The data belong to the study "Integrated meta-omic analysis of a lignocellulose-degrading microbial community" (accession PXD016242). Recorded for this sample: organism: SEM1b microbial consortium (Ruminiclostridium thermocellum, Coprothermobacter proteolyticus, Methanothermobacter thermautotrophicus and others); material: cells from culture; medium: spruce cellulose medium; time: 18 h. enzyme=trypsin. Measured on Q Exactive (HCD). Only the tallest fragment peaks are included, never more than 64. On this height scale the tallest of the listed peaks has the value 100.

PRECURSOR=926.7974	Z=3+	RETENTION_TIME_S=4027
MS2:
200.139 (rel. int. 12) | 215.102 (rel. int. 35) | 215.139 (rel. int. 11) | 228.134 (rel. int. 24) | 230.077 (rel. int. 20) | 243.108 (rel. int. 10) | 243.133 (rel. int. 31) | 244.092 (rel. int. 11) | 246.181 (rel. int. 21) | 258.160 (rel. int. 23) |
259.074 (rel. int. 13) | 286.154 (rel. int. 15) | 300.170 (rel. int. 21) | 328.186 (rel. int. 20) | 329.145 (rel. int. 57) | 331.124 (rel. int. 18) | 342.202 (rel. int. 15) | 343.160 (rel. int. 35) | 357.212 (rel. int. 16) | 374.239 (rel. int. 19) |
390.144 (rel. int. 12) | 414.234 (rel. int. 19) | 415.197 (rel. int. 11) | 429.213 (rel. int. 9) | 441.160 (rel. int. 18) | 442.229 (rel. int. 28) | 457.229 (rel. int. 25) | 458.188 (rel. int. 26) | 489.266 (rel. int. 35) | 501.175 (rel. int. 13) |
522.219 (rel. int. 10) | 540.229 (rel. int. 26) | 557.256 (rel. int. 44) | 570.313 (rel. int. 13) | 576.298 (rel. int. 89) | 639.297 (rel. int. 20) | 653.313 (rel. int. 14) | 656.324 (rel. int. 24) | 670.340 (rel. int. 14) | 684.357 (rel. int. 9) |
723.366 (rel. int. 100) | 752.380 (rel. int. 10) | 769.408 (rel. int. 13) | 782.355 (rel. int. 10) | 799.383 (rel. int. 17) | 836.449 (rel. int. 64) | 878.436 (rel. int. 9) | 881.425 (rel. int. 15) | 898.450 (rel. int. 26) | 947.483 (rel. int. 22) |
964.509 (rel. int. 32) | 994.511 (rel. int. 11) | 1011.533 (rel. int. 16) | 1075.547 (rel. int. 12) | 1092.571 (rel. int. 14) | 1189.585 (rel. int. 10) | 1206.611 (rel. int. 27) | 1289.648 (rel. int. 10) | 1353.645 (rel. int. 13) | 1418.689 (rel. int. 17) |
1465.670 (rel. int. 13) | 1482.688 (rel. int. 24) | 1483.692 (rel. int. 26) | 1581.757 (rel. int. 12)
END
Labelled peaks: y2 246.18, y3 374.24, y4 489.27, y5 576.30, y6 723.37, y7 836.45, y8 964.51, y9 1092.57, y10 1206.61, y11 1353.65, y12 1482.69, y13 1581.76, b2 215.10, b3 329.15, b4 442.23, b5 557.26, b6 656.32, b7 769.41, b8 898.45, b9 1011.53, y3-NH3 357.21, y8-NH3 947.48, y9-NH3 1075.55, y10-NH3 1189.59, y11-CH4SO 1289.65, y12-CH4SO 1418.69, y12-NH3 1465.67, b5-NH3 540.23, b6-NH3 639.30, b7-NH3 752.38, b8-NH3 881.43, b9-NH3 994.51, a4 414.23, int. NL-CO 200.14, int. LE-CO 215.14, int. NL 228.13, int. DN 230.08, int. NQ 243.11, int. LE 243.13, int. DQ 244.09, int. WV-CO 258.16, int. WV 286.15, int. IW 300.17, int. LDV 328.19, int. SDQ 331.12, int. VLE 342.20, int. DNL 343.16, int. M(ox)NQ 390.14, int. WVE 415.20, int. EIW 429.21, int. DVLE 457.23, int. DNLD 458.19, y12 M+1 1483.69
Possible identities:
1. VDNLDVLEIWVEM(ox)NQQLFSDQVK [0.99]
Modified residues: oxidation on M13; Formula: C123H192N30O41S; Theoretical neutral mass: 2777.3582 Da; Explained intensity: 90%; Protein: Phenylacetate-coenzyme A ligase (Cthe_0615, A3DD21); Position in protein: 364-386; Taxon: Acetivibrio thermocellus; Order not shown by the fragments: V1-D2, V22-K23